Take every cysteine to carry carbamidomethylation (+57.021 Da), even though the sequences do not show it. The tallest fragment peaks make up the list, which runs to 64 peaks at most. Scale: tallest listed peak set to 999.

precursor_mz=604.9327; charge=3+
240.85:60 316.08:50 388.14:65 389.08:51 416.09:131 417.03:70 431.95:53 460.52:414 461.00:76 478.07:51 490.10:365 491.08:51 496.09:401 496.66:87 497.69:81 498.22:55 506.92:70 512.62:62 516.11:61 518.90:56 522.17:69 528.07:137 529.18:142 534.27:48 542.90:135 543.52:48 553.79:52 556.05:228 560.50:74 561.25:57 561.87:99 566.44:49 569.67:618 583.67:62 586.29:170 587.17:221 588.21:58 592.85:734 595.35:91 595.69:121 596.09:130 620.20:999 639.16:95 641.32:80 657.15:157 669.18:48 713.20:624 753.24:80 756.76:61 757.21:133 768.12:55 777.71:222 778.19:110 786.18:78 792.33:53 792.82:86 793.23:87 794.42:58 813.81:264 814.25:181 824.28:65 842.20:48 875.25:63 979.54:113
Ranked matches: {"EEEWTFAGPFGHYDK": "99%"}
Elemental formula: C85H109N19O26 | Monoisotopic mass: 1811.7791 Da | Precursor mass error: -1.6 ppm | Explained intensity: 37% | Cleavages seen: 6 of 14 | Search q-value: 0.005 | Precursor neutral mass: 1811.776 Da
Matched peaks: 620.20 y11++ | 713.20 y12++ | 569.67 y10++ | 460.52 y8++ | 496.09 y9++ | 777.71 y13++ | 657.15 b5-H2O | 388.14 b3

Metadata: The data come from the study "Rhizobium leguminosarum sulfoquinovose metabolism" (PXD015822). The specimen is from Rhizobium cf. leguminosarum. The sample: material: whole cell lysate; treatment: sulfoquinovose. Proteins were proteolysed with trypsin. Which instrument and fragmentation? LTQ Orbitrap Elite and CID. Expect fragment mass errors of up to 0.5 m/z.